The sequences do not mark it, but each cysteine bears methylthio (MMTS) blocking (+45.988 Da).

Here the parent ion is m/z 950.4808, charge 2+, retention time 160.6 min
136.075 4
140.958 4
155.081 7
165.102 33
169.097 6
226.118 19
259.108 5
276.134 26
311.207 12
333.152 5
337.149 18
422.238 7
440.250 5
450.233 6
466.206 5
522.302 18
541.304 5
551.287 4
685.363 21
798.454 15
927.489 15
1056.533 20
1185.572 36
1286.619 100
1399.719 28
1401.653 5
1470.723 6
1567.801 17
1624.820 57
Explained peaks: 1286.619 y(10); 1624.820 y(14); 1185.572 y(9); 1399.719 y(11); 276.134 b(2); 685.363 y(5); 1056.533 y(8); 226.118 internal-GPA; 522.302 y(4); 1567.801 y(13); 927.489 y(7); 798.454 y(6); 155.081 internal-GP; 1470.723 y(12); 169.097 internal-PA; 333.152 b(3); 259.108 b(2)-NH3; 136.075 imm Y
Proposed sequence: FQGPALTEEEIYSLFR (99%)
Modified residues: none | Calculated monoisotopic mass: 1898.9414 Da | Precursor mass error: +3.0 ppm | Share of listed intensity explained: 80% | Bond coverage: 11 of 15 | Protein match: Mitochondrial escape protein 2 (YME2, P32843) | Protein positions: 204-219 | Residues the ladder does not order: F1-Q2, S13-R16

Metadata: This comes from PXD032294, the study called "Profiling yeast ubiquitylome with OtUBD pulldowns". Sample source (organism): Saccharomyces cerevisiae. The sample: material: whole cell lysate, affinity pulldown eluate; medium: YPD; time: mid-exponential phase. For digestion, trypsin was used. The spectra were recorded on Q Exactive.